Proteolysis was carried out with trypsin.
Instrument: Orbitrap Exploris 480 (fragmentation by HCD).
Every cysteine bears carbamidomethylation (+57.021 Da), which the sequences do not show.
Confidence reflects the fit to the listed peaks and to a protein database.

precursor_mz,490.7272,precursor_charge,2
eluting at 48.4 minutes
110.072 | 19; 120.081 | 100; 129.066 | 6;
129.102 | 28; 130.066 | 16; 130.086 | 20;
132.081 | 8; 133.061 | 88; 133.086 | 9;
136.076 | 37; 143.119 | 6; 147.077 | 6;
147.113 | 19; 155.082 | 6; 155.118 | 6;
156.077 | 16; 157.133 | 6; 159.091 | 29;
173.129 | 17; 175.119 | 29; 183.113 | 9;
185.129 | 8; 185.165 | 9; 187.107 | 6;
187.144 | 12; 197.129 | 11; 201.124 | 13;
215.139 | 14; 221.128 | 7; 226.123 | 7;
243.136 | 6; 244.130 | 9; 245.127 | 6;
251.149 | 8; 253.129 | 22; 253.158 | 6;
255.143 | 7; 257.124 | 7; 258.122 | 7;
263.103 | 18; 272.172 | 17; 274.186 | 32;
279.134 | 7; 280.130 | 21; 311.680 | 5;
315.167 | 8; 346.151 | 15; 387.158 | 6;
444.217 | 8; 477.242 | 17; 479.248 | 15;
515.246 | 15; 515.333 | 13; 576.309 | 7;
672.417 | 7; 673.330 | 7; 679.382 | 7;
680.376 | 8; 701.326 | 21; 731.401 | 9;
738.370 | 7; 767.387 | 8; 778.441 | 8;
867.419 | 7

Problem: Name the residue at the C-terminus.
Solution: N (asparagine).

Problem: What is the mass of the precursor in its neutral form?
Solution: Evaluating 2 × (m/z − 1.00728) gives 979.440 Da.

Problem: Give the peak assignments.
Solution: {"120.08": "Imm-F", "133.06": "y1", "159.09": "Imm-W", "226.12": "b2-H2O", "244.13": "b2", "258.12": "b5 2+", "263.10": "y2-NH3", "280.13": "y2", "315.17": "b3", "444.22": "b4", "515.25": "b5", "673.33": "a6", "701.33": "b6"}

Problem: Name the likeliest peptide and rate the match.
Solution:
1) KDAEAWFN | 98%

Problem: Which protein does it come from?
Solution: Keratin, type I cytoskeletal 26 (KRT26, Q7Z3Y9), residues 272 to 279 (other genes whose proteins hold it: 2).

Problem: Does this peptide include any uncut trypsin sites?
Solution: 1, on the C-terminal side of K1.